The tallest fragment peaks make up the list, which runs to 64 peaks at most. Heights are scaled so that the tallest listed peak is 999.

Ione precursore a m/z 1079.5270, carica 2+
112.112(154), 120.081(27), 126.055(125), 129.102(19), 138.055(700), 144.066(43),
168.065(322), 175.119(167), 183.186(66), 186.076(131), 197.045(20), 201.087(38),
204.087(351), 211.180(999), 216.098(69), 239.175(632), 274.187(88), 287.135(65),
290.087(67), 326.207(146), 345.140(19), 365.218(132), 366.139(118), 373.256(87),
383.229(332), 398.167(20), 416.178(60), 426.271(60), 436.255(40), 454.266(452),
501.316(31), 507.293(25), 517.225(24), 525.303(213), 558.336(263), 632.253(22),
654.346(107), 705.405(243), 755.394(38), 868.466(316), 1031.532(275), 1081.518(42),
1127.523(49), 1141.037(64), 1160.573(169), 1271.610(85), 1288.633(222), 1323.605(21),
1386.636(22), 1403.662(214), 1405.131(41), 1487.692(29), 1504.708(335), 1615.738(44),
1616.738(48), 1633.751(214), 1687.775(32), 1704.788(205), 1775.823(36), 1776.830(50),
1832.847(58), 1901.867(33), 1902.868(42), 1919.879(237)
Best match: (+26.02)-IVSGAAETDQEYYFGQVVR
Conf.: 80%
Lower-ranked matches: -
Annotation: 175.12: y1; 274.19: y2; 373.26: y3; 501.32: y4; 558.34: y5; 705.41: y6; 868.47: y7; 1031.53: y8; 1160.57: y9; 1288.63: y10; 1403.66: y11; 1504.71: y12; 1633.75: y13; 1704.79: y14; 1775.82: y15; 1832.85: y16; 1919.88: y17; 239.18: b2; 326.21: b3; 383.23: b4; 454.27: b5; 525.30: b6; 654.35: b7; 755.39: b8; 1127.52: b11; 1271.61: y10-17; 1386.64: y11-17; 1487.69: y12-17; 1615.74: y13-18; 1687.78: y14-17; 1901.87: y17-18; 1902.87: y17-17; 365.22: b4-18; 436.26: b5-18; 507.29: b6-18; 112.11: a1; 211.18: a2; 426.27: a5; 201.09: int. AE; 216.10: int. SGA; 287.14: int. SGAA; 345.14: int. TDQ; 120.08: immonium F; 1616.74: y13-18 M+1; 1776.83: y15 M+1

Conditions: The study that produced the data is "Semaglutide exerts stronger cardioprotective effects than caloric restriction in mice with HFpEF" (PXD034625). The specimen is from Mus musculus. Experimental condition: material: blood plasma. Protein digestion was performed with trypsin. Acquired with HCD fragmentation.